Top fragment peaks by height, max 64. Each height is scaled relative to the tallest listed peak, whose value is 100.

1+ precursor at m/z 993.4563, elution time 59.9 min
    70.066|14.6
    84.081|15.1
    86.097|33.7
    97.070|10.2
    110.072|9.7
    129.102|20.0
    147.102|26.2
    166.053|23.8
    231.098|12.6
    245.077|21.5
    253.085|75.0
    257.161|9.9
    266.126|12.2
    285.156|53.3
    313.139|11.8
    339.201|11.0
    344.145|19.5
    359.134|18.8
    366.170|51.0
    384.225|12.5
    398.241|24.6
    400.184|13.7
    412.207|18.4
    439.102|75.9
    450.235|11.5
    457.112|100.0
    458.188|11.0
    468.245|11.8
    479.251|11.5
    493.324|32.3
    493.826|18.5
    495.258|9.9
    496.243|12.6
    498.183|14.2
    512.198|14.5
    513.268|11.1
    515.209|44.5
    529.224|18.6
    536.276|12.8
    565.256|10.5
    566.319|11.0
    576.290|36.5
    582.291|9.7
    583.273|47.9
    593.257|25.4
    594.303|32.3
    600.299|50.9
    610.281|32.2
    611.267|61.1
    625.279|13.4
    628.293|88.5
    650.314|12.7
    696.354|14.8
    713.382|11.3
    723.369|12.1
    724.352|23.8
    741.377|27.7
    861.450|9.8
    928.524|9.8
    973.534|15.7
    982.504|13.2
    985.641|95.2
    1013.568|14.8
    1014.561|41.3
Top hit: DEVNGLISM(+15.99)
Est. probability: 99%
Theoretical neutral mass: 992.4485 Da
Error: +0.6 ppm
Share of listed intensity explained: 45%
Bond coverage: 7 of 8
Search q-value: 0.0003
Observed mass: 992.449 Da
Explained peaks: 86.10 [immonium L/I], 166.05 [y1], 245.08 [b2], 253.09 [y2], 285.16 [NGL internal], 344.15 [b3], 366.17 [y3], 384.23 [VNGL internal], 398.24 [NGLI internal], 400.18 [EVNG internal], 458.19 [b4], 479.25 [y4], 498.18 [b5-NH3], 515.21 [b5], 536.28 [y5], 600.30 [a6], 610.28 [b6-H2O], 611.27 [b6-NH3], 628.29 [b6], 650.31 [y6], 713.38 [a7], 723.37 [b7-H2O], 724.35 [b7-NH3], 741.38 [b7]

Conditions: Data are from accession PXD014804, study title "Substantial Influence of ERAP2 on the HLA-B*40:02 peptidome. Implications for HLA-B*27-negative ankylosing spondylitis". Sampled organism(s): Homo sapiens. Sample details: strain: HMy2.C1R transfected with HLA-B*40:02; material: B lymphoblastoid cells; extract: HLA class I-bound peptides (W6/32 immunoaffinity, acid elution). Digestion: none; peptides measured without protease treatment. Recorded with HCD fragmentation (instrument: Q Exactive).